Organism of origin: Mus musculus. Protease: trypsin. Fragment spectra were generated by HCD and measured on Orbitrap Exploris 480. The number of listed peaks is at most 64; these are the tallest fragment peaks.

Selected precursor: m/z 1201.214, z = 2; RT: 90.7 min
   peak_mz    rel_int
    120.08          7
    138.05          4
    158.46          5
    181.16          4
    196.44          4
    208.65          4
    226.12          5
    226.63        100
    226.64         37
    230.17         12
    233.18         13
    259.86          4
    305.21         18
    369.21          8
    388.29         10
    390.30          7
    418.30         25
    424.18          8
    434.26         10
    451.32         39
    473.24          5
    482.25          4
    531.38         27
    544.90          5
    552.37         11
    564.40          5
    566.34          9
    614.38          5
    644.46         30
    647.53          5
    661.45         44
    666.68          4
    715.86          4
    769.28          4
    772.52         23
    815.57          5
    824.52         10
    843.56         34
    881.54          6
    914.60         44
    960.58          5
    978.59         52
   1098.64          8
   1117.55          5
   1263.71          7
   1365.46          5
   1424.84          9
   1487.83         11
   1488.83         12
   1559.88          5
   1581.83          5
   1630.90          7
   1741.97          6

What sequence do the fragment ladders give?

Precursor (2+) at m/z 1201.214: neutral mass 2400.413 Da.

From the C-terminus, the y series, with water plus one proton (19.018) as its origin:
y1 451.32: +432.30 = K(+304.21)
y2 564.40: +113.08 = L/I
y3 661.45: +97.05 = P
y4 824.52: +163.07 = Y
y5 881.54: +57.02 = G
y6 978.59: +97.05 = P
y ion 1487.83: +509.24 = a gap (residues unknown)
Remainder from the last y ion to MH+: 913.59 = a gap (residues unknown)

Reading the b ions from the N-terminus, with a proton (1.007) as the start:
b1 418.30: +417.29 = L/I with the terminal +304.21
b2 531.38: +113.08 = L/I
b3 644.46: +113.08 = L/I
b4 772.52: +128.06 = Q
b5 843.56: +71.04 = A
b6 914.60: +71.04 = A

Partial sequence: (+304.21)-LLLQAA{509.24}PGYPLK(+304.21). Any L could be I.

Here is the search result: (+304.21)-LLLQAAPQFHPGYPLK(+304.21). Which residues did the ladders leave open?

- PQFH: calculated 509.239, observed 509.24
Calculated mass 2400.418 Da; observed 2400.413 Da.

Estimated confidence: 0.99
Fragment annotation: 120.08 (immonium F) | 226.12 (int PQ) | 305.21 (tag ion) | 390.30 (a1) | 418.30 (b1) | 451.32 (y1) | 531.38 (b2) | 564.40 (y2) | 644.46 (b3) | 661.45 (y3) | 772.52 (b4) | 815.57 (a5) | 824.52 (y4) | 843.56 (b5) | 881.54 (y5) | 914.60 (b6) | 978.59 (y6) | 1487.83 (y10) | 1488.83 (y10 M+1) | 1559.88 (b12-H2O)